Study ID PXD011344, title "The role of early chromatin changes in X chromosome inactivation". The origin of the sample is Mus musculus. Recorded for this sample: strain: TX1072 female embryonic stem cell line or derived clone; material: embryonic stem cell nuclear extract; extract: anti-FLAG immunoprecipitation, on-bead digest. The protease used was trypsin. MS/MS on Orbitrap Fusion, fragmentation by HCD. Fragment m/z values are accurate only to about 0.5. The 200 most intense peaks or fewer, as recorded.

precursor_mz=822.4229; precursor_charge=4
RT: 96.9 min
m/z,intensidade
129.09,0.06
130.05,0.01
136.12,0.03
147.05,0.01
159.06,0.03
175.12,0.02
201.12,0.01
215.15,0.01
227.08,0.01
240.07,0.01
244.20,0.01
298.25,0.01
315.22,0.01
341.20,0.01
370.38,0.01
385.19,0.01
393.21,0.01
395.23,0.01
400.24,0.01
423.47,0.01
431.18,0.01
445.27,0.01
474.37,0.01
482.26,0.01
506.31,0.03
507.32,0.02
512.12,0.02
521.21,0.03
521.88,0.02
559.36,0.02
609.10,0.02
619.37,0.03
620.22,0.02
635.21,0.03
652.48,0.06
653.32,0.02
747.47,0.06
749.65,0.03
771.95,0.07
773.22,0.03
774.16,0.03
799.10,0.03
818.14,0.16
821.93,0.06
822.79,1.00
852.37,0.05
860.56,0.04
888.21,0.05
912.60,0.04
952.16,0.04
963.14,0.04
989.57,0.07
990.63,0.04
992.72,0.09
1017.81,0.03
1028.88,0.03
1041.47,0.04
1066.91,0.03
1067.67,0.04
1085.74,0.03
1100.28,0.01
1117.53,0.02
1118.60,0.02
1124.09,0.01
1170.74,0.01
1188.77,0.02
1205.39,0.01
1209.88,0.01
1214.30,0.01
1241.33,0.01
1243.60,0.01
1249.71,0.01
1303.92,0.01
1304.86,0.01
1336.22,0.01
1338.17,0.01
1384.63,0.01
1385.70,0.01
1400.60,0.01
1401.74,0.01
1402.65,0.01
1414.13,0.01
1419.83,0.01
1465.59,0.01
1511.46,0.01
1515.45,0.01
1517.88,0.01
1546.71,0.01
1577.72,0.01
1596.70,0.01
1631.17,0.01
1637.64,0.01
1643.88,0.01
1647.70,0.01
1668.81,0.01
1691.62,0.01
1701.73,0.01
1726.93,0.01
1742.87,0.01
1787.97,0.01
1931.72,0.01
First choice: QAQREDALELTEKLDQDWKEIQILMSR
ID confidence: 99%
Modified residues: none | Mass error: -1.2 ppm | Share of listed intensity explained: 37% | Bonds covered: 17 of 26 | Species: Mus musculus | Residues whose order the peaks leave open: Q1-E5, D6-A7, T11-E12, L14-D15, Q16-D17, M25-S26
Labelled peaks: 159.06 imm W | 175.12 y1 | 244.20 y2-H2O | 393.21 y3 | 400.24 b7++ | 506.31 y4 | 521.21 b9++ | 559.36 y9++ | 619.37 y5 | 635.21 y15+++ | 652.48 y10++ | 747.47 y6 | 749.65 y18+++ | 774.16 y12++ | 818.14 precursor-H2O++++ | 860.56 y7 | 888.21 y14++ | 912.60 b8 | 952.16 y15++ | 989.57 y8 | 990.63 y8 13C | 992.72 b17++ | 1041.47 b9 | 1066.91 y17++ | 1085.74 b18++ | 1117.53 y9 | 1118.60 y9 13C | 1124.09 y18++ | 1214.30 b20++ | 1303.92 y10 | 1304.86 y10 13C | 1338.17 y22++ | 1384.63 b12 | 1385.70 b12 13C